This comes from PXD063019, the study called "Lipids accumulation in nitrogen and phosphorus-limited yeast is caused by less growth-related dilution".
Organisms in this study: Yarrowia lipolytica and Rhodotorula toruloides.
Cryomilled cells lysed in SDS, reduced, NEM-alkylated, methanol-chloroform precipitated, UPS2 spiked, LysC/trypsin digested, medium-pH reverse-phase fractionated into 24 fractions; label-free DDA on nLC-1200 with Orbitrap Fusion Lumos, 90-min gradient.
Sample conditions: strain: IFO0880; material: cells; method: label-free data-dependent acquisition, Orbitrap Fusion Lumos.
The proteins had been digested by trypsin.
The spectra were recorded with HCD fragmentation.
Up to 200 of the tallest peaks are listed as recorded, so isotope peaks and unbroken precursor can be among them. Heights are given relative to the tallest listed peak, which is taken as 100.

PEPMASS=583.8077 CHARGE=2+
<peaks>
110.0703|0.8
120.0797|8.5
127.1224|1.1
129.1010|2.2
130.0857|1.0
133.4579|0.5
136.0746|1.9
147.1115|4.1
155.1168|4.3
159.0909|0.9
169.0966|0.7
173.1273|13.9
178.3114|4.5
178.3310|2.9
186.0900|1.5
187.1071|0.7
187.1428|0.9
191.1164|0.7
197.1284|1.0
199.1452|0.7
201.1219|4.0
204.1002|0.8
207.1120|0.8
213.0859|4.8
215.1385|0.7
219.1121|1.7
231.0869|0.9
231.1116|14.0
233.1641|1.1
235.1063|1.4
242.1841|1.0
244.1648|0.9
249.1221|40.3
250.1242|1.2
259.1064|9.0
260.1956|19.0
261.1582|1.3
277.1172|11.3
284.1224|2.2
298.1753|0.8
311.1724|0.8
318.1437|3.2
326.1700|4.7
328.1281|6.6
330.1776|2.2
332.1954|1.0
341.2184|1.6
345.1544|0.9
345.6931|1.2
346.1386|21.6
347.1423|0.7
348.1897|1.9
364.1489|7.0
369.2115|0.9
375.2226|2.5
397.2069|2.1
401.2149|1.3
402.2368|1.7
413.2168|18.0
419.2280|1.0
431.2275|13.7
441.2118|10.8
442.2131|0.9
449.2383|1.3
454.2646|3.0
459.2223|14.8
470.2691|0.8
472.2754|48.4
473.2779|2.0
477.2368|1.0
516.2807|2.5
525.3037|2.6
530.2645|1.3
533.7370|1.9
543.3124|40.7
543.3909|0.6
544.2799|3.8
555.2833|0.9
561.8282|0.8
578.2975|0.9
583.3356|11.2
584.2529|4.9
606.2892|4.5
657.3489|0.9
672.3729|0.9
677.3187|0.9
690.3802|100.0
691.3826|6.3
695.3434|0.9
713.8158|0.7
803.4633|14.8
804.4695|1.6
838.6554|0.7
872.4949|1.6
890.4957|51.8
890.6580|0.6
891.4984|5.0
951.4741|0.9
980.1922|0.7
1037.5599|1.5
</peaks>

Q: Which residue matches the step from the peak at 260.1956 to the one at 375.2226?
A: The spacing of 115.0270 matches aspartate (D), whose residue mass is 115.0269.

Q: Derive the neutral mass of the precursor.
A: 1165.601 Da, obtained as 2 × (m/z − 1.00728).

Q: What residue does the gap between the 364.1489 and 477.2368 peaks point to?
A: The gap amounts to 113.0879; the matching residue is leucine or isoleucine (L/I) at residue mass 113.0841.

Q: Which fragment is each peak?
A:
  147.1115 y1 +K
  260.1956 y2 +L
  375.2226 y3 +D
  472.2754 y4 +P
  543.3124 y5 +A
  690.3802 y6 +F
  345.6931 y6^2
  803.4633 y7 +I
  402.2368 y7^2
  890.4957 y8 +S
  1037.5599 y9 +F
  277.1172 b2 +EF
  364.1489 b3 +S
  477.2368 b4 +I
  695.3434 b6 +FA
  129.1010 y1-18
  130.0857 y1-17
  242.1841 y2-18
  454.2646 y4-18
  525.3037 y5-18
  672.3729 y6-18
  259.1064 b2-18
  346.1386 b3-18
  459.2223 b4-18
  606.2892 b5-18
  249.1221 a2
  449.2383 a4
  169.0966 int AP
  173.1273 int SI-28
  191.1164 int FA-28
  201.1219 int SI
  207.1120 int FS-28
  213.0859 int PD
  219.1121 int FA
  233.1641 int IF-28
  235.1063 int FS
  261.1582 int IF
  284.1224 int APD
  326.1700 int PDL
  330.1776 int FSI-18
  332.1954 int IFA
  348.1897 int FSI
  397.2069 int APDL
  419.2280 int SIFA
  120.0797 immonium F
  250.1242 a2+i
  347.1423 b3-18+i
  473.2779 y4+i
  691.3826 y6+i
  804.4695 y7+i
  891.4984 y8+i

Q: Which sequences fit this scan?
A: EFSIFAPDLK (0.99)

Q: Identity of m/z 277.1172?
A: Peak m/z 277.1172 -> b2: the first 2 residues (EF), charge 1+.

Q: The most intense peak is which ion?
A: You are looking at y6 at m/z 690.3802, which corresponds to the last 6 residues (FAPDLK), charge 1+.

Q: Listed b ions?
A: b2, b3, b4 and b6.

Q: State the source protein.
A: DNA helicase (RHTO0S_06e02322g, A0A061AWE4, Rhodotorula toruloides), residues 765 to 774 (shared; other genes: 2).